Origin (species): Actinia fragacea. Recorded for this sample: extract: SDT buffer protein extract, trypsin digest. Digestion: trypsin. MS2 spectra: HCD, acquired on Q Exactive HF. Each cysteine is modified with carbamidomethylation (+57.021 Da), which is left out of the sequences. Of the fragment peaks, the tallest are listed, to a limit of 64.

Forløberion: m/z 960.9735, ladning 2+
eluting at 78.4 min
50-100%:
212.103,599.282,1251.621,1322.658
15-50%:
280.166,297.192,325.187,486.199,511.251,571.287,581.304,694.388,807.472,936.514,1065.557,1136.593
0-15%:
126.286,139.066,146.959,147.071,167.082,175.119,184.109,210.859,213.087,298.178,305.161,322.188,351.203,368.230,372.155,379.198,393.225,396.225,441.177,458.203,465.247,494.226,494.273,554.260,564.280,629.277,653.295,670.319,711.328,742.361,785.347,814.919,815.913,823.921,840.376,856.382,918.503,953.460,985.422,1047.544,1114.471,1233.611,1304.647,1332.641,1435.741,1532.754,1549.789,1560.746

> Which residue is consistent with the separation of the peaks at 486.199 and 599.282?
Taking the difference yields 113.083, in agreement with leucine or isoleucine (L/I), residue mass 113.084.

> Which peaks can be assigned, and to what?
y1 at 175.119, y2 at 322.188, y3 at 393.225, y4 at 494.273, y5 at 581.304, y6 at 694.388, y7 at 807.472, y8 at 936.514, y9 at 1065.557, y10 at 1136.593, y11 at 1251.621, y12 at 1322.658, y13 at 1435.741, y14 at 1549.789, y15 2+ at 823.921, b3 at 372.155, b4 at 486.199, b5 at 599.282, b6 at 670.319, b7 at 785.347, b8 at 856.382, b9 at 985.422, b10 at 1114.471, y2-NH3 at 305.161, y5-NH3 at 564.280, y8-H2O at 918.503, y9-H2O at 1047.544, y11-H2O at 1233.611, y12-H2O at 1304.647, y14-NH3 at 1532.754, y15-H2O 2+ at 814.919, b6-NH3 at 653.295, a4 at 458.203, a5 at 571.287, int(PN-CO) at 184.109, int(PN) at 212.103, int(PNI) at 325.187, int(PNIA) at 396.225, int(PNIAD) at 511.251

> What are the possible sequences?
[-17.0265]-QYPNIADAEELLSTAFR (0.99)